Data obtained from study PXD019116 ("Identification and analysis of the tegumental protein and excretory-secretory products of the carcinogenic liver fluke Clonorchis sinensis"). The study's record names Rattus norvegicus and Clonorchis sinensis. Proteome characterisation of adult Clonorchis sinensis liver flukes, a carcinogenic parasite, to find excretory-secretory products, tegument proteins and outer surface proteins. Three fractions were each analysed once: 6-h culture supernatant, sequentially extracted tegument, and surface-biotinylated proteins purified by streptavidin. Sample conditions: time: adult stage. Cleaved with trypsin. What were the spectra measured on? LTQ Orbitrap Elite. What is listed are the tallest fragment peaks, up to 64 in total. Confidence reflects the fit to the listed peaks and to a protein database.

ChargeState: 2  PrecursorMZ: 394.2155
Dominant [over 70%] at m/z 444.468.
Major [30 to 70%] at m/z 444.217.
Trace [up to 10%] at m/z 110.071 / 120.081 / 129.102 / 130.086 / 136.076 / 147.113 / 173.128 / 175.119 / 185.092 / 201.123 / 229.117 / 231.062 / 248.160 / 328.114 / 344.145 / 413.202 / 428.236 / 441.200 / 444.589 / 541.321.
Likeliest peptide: DPDIVTK 90%
PTMs: none; Precursor mass error: +5.2 ppm; Share of listed intensity explained: 11%; Bond coverage: 4 of 6; Source protein: Lebercilin (Lca5, Q5U2Y9); Taxon: Rattus norvegicus; Precursor neutral mass: 786.416 Da; Residues whose order the peaks leave open: D1-D3
Fragment annotation:
147.113 → y1
248.160 → y2
328.114 → b3
441.200 → b4
129.102 → y1-H2O
130.086 → y1-NH3
185.092 → a2
413.202 → a4